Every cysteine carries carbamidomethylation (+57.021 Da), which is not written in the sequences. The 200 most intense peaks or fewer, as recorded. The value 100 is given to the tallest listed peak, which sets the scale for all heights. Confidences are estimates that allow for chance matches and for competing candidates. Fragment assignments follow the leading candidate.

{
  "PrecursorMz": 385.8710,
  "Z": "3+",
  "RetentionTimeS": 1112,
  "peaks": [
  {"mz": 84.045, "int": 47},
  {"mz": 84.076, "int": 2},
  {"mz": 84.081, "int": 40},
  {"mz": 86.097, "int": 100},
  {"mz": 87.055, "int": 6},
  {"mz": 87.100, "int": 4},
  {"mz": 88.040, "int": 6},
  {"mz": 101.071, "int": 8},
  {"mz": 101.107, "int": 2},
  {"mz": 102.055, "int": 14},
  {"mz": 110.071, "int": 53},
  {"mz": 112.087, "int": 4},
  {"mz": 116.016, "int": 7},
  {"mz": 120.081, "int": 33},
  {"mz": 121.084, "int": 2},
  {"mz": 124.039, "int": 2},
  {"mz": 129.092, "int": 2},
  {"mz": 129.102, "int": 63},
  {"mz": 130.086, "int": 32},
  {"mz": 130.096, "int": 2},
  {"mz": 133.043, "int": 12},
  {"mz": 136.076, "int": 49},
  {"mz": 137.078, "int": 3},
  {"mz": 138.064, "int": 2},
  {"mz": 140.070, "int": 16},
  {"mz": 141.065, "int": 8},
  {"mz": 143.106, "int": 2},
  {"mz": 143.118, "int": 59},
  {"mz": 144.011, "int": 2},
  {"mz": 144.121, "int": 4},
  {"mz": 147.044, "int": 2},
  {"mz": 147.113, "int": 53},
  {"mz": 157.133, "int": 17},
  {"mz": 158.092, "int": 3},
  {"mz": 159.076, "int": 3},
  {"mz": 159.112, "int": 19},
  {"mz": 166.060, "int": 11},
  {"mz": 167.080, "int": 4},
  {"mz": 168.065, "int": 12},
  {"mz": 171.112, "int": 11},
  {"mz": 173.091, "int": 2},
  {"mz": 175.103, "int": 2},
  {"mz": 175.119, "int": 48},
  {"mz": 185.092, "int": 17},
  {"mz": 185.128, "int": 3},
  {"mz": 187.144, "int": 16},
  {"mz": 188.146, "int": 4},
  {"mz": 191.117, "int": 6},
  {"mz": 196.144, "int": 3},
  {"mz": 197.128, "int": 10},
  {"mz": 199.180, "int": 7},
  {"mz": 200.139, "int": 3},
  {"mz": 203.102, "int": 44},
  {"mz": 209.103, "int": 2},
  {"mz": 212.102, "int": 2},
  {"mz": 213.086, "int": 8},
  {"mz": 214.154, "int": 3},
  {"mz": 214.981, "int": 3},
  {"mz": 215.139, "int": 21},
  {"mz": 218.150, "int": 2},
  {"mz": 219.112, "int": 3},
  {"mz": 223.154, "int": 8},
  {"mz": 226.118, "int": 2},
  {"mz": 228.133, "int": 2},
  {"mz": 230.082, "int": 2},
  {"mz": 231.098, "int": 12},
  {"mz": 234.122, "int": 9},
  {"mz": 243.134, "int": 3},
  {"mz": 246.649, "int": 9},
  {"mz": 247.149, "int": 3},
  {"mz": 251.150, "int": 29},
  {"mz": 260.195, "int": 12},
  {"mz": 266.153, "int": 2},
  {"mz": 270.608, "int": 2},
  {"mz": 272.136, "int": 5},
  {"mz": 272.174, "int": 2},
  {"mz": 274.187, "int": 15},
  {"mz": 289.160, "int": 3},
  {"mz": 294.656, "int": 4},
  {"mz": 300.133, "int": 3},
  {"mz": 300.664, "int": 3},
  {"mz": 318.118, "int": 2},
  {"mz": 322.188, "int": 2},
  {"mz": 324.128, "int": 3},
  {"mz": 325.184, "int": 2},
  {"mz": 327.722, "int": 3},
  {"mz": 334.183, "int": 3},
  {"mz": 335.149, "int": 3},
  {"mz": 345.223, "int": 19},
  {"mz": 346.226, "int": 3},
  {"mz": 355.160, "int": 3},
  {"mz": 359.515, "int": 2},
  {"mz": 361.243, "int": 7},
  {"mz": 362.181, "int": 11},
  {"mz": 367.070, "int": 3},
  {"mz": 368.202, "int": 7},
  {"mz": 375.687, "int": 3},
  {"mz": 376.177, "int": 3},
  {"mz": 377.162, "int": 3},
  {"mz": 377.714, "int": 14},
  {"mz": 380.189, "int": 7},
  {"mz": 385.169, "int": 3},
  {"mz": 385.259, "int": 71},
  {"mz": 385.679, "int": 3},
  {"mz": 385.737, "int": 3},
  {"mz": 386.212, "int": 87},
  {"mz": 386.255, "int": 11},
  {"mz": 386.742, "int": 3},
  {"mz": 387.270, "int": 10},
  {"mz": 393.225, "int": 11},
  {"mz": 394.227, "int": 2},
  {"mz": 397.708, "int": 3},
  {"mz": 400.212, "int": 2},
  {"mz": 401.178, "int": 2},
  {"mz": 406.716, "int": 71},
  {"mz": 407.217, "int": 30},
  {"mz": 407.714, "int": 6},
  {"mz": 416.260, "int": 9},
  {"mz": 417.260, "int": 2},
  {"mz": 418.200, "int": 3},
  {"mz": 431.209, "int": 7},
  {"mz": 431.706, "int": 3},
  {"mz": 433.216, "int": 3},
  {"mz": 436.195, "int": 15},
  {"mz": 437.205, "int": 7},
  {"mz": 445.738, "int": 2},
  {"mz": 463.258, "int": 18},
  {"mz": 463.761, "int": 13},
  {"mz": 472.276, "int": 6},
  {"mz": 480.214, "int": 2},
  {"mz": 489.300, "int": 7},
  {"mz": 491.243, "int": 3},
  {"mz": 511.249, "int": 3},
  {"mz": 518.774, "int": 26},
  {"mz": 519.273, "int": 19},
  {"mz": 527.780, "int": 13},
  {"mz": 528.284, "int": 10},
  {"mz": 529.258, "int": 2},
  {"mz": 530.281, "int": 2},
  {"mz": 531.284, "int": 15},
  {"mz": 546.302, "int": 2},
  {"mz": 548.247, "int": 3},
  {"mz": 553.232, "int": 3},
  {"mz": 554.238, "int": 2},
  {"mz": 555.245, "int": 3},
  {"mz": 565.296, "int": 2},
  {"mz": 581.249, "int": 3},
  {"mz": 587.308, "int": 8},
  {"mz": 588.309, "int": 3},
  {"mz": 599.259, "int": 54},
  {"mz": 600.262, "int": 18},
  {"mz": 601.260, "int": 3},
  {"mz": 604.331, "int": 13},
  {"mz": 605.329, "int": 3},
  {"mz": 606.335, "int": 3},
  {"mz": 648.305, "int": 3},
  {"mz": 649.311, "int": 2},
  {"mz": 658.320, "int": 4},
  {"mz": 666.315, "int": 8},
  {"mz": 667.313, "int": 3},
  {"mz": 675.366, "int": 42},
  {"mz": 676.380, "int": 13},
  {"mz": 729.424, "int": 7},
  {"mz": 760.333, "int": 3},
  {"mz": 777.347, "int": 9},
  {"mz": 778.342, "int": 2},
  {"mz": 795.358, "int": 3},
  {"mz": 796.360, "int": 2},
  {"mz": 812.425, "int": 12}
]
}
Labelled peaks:
147.113 y1+
260.195 y2+
361.243 y3+
489.300 y4+
604.331 y5+
675.366 y6+
812.425 y7+
406.716 y7++
463.258 y8++
527.780 y9++
231.098 b2+
795.358 b7+
129.102 y1-H2O+
130.086 y1-NH3+
472.276 y4-NH3+
587.308 y5-NH3+
397.708 y7-H2O++
518.774 y9-H2O++
213.086 b2-H2O+
777.347 b7-H2O+
203.102 a2+
322.188 internal LHA
324.128 internal HAD
84.045 immonium E-H2O
84.081 immonium K-NH3
86.097 immonium L/I
88.040 immonium D
101.071 immonium Q
101.107 immonium K
102.055 immonium E
110.071 immonium H
87.100 immonium L/I M+1
407.217 y7++ M+1
463.761 y8++ M+1
519.273 y9-H2O++ M+1
528.284 y9++ M+1
588.309 y5-NH3+ M+1
605.329 y5+ M+1
796.360 b7+ M+1
Best match: TELHADQTIK
Confidence in the match: firm, 99%
Calculated monoisotopic mass: 1154.5932 Da; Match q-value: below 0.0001; From protein: Apolipophorins (100120378, A0A7M7G5E8); Position in protein: 2509-2518; Protein's organism: Nasonia vitripennis; Measured neutral mass: 1154.591 Da; Order taken from the database: none

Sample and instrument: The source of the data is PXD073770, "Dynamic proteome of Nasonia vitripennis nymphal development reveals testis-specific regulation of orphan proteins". The sample was prepared from Nasonia vitripennis. Proteins were digested with trypsin. Source instrument: Q Exactive HF.